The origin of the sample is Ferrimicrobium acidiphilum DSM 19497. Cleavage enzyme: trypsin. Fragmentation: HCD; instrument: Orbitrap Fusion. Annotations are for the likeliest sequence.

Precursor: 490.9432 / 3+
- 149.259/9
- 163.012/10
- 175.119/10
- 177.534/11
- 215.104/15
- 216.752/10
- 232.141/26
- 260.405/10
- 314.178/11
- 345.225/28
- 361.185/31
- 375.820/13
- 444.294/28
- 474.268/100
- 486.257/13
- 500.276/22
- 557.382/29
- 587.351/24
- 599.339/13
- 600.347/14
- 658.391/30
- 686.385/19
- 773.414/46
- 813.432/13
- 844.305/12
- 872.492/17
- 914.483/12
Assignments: 175.119 [y1 +R], 232.141 [y2 +G], 361.185 [y3 +E], 474.268 [y4 +I], 587.351 [y5 +I], 658.391 [y6 +A], 773.414 [y7 +D], 872.492 [y8 +V], 600.347 [y11 2+ +DLV], 500.276 [b5], 599.339 [b6 +V], 813.432 [b8 +VD], 215.104 [internal VD]
Best candidate: LASDLVVDAIIEGR (99%)
PTMs: none
Formula: C64H111N17O22
Precursor mass error: -0.8 ppm
Matched intensity: 62%
Backbone bonds with an ion: 10 of 13
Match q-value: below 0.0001
Precursor neutral mass: 1469.808 Da
Stretches of unproven order: L1-S3, D4-L5